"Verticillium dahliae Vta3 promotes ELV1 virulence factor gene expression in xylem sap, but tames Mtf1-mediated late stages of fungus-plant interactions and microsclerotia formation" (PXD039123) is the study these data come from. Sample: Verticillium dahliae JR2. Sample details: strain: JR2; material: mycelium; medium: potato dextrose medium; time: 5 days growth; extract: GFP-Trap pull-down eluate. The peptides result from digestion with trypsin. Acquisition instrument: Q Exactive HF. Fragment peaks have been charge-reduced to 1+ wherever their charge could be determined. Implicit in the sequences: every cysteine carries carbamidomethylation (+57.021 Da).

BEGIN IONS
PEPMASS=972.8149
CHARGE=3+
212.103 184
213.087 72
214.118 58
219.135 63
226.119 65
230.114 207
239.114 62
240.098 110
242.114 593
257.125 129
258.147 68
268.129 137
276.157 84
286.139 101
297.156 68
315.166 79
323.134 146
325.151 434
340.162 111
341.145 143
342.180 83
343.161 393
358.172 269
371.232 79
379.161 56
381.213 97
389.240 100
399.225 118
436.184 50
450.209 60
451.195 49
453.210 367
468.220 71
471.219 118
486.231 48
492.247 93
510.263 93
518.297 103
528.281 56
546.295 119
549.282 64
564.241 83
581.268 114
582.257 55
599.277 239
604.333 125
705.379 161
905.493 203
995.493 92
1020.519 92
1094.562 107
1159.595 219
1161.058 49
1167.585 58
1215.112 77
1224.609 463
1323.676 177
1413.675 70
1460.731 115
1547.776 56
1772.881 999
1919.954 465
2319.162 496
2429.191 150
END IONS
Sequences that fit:
1) (ac)-AQTQQPSTIFPQSHVGFDSITSQIEK, probability 0.99
Bonds covered: 17 of 25
Order not shown by the fragments: A1-Q2, P6-I9, P11-Q12, S19-I20, S22-Q23, E25-K26
Interpreted peaks:
- y16, 1772.881
- b2, 242.114
- y17, 1919.954
- y11, 1224.609
- b3-18, 325.151
- b3, 343.161
- b4-18, 453.210
- internal QTQ, 358.172
- b5, 599.277
- y21^2, 1159.595
- internal QT, 230.114
- y8, 905.493
- internal QT-18, 212.103
- y12, 1323.676
- y6, 705.379
- y22-17, 2429.191
- internal PST-18, 268.129
- internal QQ, 257.125
- y5, 604.333
- internal PSTIF, 546.295
- internal PSTI, 399.225
- b4, 471.219
- y13, 1460.731
- b5-18, 581.268
- internal QTQ-18, 340.162
- internal PST, 286.139
- y3, 389.240
- y9, 1020.519
- y2, 276.157
- y3-18, 371.232
- a3, 315.166
- y22-17^2, 1215.112
- y2-18, 258.147
- internal QP, 226.119
- internal PQSHV, 549.282
- internal PQSH, 450.209
- a2, 214.118
- y10, 1167.585
- y14, 1547.776
- b5-17, 582.257
- internal QTQQ, 486.231